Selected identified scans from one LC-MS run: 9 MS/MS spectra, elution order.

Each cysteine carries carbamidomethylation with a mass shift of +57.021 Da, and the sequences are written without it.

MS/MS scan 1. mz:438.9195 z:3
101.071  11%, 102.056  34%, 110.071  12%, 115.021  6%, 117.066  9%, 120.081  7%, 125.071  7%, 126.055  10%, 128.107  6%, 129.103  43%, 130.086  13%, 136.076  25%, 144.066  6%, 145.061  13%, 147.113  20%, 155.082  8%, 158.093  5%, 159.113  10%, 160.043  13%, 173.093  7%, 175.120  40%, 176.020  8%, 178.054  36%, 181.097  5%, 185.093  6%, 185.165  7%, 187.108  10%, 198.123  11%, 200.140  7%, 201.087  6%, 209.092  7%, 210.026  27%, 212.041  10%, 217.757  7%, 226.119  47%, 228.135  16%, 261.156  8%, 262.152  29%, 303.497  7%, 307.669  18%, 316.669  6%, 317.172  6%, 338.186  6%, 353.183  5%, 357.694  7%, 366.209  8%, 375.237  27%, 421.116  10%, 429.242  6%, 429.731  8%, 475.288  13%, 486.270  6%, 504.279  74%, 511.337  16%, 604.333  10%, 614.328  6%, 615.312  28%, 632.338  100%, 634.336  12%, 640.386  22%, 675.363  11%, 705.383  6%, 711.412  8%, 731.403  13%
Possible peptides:
#1 LRGLAEAEAKEK | 0.90
Modifications: none
Molecular formula: C56H99N17O19
Intensity explained: 20%
Stretches of unproven order: L1-A5, A9-E11
Marked peaks:
102.056  imm E
129.103  y1-H2O
130.086  y1-NH3
147.113  y1
338.186  y6++
475.288  y4
511.337  b5
604.333  y5
640.386  b6
675.363  y6
711.412  b7

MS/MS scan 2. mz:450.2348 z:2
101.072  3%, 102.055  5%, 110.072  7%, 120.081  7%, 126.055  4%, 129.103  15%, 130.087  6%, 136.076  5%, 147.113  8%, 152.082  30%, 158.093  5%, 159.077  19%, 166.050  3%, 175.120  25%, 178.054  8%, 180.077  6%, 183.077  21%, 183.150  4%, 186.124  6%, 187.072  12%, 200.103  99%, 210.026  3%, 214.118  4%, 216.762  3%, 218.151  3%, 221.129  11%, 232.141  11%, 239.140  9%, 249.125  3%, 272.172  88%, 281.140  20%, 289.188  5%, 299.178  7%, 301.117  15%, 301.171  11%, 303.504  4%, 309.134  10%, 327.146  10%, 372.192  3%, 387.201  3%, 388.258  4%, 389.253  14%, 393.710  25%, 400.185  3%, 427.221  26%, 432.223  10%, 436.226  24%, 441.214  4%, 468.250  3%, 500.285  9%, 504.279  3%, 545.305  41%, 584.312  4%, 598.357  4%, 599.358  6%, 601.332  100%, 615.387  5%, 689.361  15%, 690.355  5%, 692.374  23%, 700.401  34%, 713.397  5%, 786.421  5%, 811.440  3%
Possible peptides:
#1 DANVIDPR | 0.99
Modifications: none
Molecular formula: C37H62N12O14
Intensity explained: 22%
Stretches of unproven order: D1-A2
Marked peaks:
158.093  y1-NH3
159.077  a2
175.120  y1
187.072  b2
272.172  y2
301.117  b3
372.192  a4
387.201  y3
400.185  b4
500.285  y4
599.358  y5
713.397  y6

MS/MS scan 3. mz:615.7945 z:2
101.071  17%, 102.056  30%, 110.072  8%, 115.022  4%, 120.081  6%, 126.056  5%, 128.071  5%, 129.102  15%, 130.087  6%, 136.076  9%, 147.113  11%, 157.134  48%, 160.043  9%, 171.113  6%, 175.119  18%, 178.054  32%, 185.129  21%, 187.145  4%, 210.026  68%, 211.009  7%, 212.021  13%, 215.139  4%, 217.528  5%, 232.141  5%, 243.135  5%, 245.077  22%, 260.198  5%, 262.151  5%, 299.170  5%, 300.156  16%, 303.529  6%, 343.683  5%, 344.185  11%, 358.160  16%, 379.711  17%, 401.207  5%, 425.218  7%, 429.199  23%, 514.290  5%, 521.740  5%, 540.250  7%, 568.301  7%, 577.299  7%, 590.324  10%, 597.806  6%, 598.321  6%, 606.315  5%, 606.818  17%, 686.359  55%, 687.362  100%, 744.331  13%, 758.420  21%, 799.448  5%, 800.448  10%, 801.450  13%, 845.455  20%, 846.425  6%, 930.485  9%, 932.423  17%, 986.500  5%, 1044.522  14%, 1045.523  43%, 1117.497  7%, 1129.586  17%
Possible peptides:
#1 LGQSTGFDYSR | 0.90
Modifications: none
Molecular formula: C53H79N15O19
Intensity explained: 13%
Stretches of unproven order: S4-T5, G6-F7
Marked peaks:
101.071  imm Q
120.081  imm F
136.076  imm Y
171.113  b2
175.119  y1
262.151  y2
299.170  b3
425.218  y3
521.740  y9-H2O++
540.250  y4
744.331  y6
932.423  y8
1117.497  y10
Likely interfering peptide: AIDELPQSAAGR [z=2] - b2 185.129, y2 232.141, b3 300.156, b4 429.199, y7 686.359, y8 799.448

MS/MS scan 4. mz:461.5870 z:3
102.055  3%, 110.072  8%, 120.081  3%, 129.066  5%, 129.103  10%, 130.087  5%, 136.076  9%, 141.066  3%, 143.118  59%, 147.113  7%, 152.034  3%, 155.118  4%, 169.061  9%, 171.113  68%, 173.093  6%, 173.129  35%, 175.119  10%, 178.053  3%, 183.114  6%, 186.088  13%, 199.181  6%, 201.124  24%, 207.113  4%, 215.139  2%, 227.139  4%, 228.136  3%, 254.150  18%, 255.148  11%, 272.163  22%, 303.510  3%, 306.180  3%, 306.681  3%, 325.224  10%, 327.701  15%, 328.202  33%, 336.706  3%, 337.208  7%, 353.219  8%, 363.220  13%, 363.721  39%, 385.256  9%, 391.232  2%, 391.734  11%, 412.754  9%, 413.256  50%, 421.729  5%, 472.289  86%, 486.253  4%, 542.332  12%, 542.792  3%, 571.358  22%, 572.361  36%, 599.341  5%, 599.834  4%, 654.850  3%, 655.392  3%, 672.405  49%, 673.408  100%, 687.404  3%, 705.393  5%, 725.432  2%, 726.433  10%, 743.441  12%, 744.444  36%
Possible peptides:
#1 GQLIEHYPANLK | 0.90
Modifications: none
Molecular formula: C63H99N17O18
Intensity explained: 10%
Stretches of unproven order: G1-Q2, P8-L11
Marked peaks:
102.055  imm E
110.072  imm H
129.103  y1-H2O
130.087  y1-NH3
136.076  imm Y
147.113  y1
169.061  b2-NH3
186.088  b2
421.729  y7++
486.253  y8++
542.332  y5
542.792  y9++
599.341  y10++
654.850  y11-NH3++
705.393  y6

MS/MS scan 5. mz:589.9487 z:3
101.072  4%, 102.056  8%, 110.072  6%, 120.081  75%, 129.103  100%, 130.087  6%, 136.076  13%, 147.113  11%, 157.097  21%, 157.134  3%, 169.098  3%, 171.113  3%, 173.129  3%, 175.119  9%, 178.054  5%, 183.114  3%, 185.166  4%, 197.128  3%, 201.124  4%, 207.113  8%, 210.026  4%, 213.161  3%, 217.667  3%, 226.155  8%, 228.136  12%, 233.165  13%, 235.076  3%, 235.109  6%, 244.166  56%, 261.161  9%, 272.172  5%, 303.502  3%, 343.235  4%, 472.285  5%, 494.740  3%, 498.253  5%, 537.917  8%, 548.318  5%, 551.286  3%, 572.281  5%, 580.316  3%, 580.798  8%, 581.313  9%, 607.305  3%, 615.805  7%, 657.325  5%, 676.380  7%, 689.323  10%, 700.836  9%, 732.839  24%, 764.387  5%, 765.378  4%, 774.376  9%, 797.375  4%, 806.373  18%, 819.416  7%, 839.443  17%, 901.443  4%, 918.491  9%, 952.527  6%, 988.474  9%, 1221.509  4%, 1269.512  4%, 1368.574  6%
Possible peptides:
#1 GVFSM(ox)ELSHYEEVPK | 0.99
Modifications: oxidation on M5
Molecular formula: C79H118N18O26S
Intensity explained: 70%
Stretches of unproven order: G1-V2, Y10-E12
Marked peaks:
102.056  imm E
110.072  imm H
120.081  imm F
129.103  a2
130.087  y1-NH3
136.076  imm Y
147.113  y1
157.097  b2
173.129  internal LS-CO
183.114  internal LS-H2O
197.128  internal VP
201.124  internal LS
207.113  internal FS-CO
226.155  y2-H2O
235.076  internal SM(ox)
235.109  internal FS
244.166  y2
343.235  y3
494.740  y8++
537.917  y13+++
551.286  y9++
615.805  y10++
657.325  y11-CH4SO++
689.323  y11++
700.836  y12-CH4SO++
732.839  y12++
764.387  y6
774.376  y13-CH4SO++
797.375  y13-H2O++
806.373  y13++
901.443  y7
988.474  y8

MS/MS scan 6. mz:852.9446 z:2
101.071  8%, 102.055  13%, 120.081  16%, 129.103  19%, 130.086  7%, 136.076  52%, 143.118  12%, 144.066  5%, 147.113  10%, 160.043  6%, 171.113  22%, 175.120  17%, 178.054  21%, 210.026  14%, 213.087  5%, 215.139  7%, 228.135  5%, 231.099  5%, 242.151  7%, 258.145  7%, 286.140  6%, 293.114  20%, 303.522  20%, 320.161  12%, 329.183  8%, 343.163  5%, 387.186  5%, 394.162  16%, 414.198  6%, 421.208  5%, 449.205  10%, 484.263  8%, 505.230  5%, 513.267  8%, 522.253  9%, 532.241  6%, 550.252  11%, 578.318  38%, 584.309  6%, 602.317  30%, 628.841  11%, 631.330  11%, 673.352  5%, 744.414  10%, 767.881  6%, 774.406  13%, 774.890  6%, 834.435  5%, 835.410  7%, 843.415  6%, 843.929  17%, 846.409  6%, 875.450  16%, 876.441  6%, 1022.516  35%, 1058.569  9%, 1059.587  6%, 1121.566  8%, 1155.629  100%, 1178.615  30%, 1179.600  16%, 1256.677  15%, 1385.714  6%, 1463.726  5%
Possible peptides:
#1 GVYETPGGSILFTAHR | 0.99
Modifications: none
Molecular formula: C77H117N21O23
Intensity explained: 54%
Stretches of unproven order: G1-V2, G7-I10, T13-H15
Marked peaks:
102.055  imm E
120.081  imm F
129.103  a2
136.076  imm Y
175.120  y1
213.087  internal ET-H2O
231.099  internal ET
258.145  internal GSI
293.114  internal YE
320.161  b3
394.162  internal YET
421.208  a4
449.205  b4
484.263  y4
522.253  a5
532.241  b5-H2O
550.252  b5
578.318  y11++
628.841  y12++
631.330  y5
744.414  y6
774.890  y14++
843.929  p-H2O++
1058.569  y10
1155.629  y11
1256.677  y12
1385.714  y13

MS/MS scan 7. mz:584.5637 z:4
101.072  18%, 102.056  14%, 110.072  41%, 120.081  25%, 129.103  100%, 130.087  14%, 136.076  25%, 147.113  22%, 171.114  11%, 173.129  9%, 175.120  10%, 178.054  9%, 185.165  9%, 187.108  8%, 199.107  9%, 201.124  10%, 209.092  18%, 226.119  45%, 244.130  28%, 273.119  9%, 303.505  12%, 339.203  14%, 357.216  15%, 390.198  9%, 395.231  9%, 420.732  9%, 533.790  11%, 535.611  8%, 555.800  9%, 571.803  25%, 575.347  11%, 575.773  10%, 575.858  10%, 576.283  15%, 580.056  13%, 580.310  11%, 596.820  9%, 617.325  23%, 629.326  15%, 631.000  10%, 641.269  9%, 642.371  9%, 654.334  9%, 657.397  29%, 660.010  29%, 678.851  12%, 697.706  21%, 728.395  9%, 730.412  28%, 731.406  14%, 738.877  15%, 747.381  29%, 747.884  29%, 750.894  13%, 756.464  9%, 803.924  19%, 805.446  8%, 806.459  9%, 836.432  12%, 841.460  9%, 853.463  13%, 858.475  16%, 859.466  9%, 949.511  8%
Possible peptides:
#1 DKLSGQVLHVDFHQINLDEK | 0.90
Modifications: none
Molecular formula: C103H163N29O33
Intensity explained: 43%
Stretches of unproven order: S4-Q6, L8-D11, F12-H13, I15-E19
Marked peaks:
101.072  imm Q
102.056  imm E
110.072  imm H
120.081  imm F
129.103  y1-H2O
130.087  y1-NH3
147.113  y1
226.119  b2-H2O
244.130  b2
273.119  internal SGQ
339.203  b3-H2O
357.216  b3
535.611  b14+++
555.800  y19++++
580.056  p-H2O++++
580.310  p-NH3++++
596.820  b11++
629.326  b6
728.395  b7
731.406  y6
738.877  b13++
859.466  y7

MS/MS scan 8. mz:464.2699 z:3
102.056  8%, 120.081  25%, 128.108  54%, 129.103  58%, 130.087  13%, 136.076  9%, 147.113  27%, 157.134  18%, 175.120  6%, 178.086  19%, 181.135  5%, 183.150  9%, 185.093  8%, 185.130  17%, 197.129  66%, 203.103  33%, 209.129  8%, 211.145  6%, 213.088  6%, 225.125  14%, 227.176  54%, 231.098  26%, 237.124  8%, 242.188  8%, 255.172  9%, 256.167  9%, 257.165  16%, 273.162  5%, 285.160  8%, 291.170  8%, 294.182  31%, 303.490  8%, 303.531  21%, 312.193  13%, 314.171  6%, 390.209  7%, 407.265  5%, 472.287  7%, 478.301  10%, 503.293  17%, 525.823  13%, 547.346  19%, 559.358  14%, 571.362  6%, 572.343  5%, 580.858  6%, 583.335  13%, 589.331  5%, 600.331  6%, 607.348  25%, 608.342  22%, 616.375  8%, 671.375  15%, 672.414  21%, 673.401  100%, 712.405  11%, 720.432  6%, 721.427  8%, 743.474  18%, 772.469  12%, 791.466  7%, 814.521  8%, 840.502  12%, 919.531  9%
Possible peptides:
#1 TEIKQAIEAIFK | 0.99
Modifications: none
Molecular formula: C64H107N15O19
Intensity explained: 31%
Stretches of unproven order: T1-E2, I3-K4
Marked peaks:
102.056  imm E
120.081  imm F
129.103  y1-H2O
130.087  y1-NH3
147.113  y1
203.103  a2
213.088  b2-H2O
231.098  b2
294.182  y2
314.171  internal AIE
407.265  y3
478.301  y4
572.343  y10-NH3++
580.858  y10++
589.331  y5-H2O
600.331  b5
607.348  y5
671.375  b6
720.432  y6
791.466  y7
919.531  y8

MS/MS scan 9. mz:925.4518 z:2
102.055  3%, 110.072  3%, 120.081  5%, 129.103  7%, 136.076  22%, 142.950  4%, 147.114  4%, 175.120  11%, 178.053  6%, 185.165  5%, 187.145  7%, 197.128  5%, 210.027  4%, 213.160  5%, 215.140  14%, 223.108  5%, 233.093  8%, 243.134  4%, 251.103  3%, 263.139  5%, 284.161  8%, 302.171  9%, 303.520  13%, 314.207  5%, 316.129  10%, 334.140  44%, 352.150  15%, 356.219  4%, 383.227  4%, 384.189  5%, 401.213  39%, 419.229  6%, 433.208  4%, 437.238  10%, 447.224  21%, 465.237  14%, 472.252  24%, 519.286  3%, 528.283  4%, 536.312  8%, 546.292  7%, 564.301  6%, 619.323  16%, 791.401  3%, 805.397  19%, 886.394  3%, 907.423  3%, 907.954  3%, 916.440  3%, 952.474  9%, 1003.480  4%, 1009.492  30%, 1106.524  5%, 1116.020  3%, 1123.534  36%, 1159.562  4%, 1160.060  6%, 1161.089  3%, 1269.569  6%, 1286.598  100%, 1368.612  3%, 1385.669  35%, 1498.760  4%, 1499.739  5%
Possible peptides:
#1 YSTLVYNGFWFAPER | 0.99
Modifications: none
Molecular formula: C90H120N20O23
Intensity explained: 83%
Stretches of unproven order: Y1-S2, P13-E14
Marked peaks:
102.055  imm E
120.081  imm F
136.076  imm Y
175.120  y1
185.165  internal LV-CO
187.145  internal TL-CO
197.128  internal TL-H2O
213.160  internal LV
215.140  internal TL
223.108  a2
233.093  b2-H2O
251.103  b2
263.139  internal VY
284.161  internal STL-H2O
302.171  internal STL
314.207  internal TLV
334.140  b3-H2O
352.150  b3
384.189  y3-NH3
401.213  y3
437.238  a4
447.224  b4-H2O
465.237  b4
472.252  y4
536.312  a5
546.292  b5-H2O
564.301  b5
619.323  y5
791.401  y13-H2O++
805.397  y6
916.440  p-H2O++
952.474  y7
1009.492  y8
1106.524  y9-NH3
1123.534  y9
1269.569  y10-NH3
1286.598  y10
1385.669  y11
1498.760  y12

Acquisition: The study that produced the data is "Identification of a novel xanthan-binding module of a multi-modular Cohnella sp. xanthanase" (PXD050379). The sample is from Cohnella sp. Conditions of this sample: strain: 56 VKM B-36720; genome: JAZDQE000000000; material: culture supernatant (secretome); extract: in-gel tryptic digest. enzyme=trypsin. Precursors were fragmented using HCD; instrument: Q Exactive HF.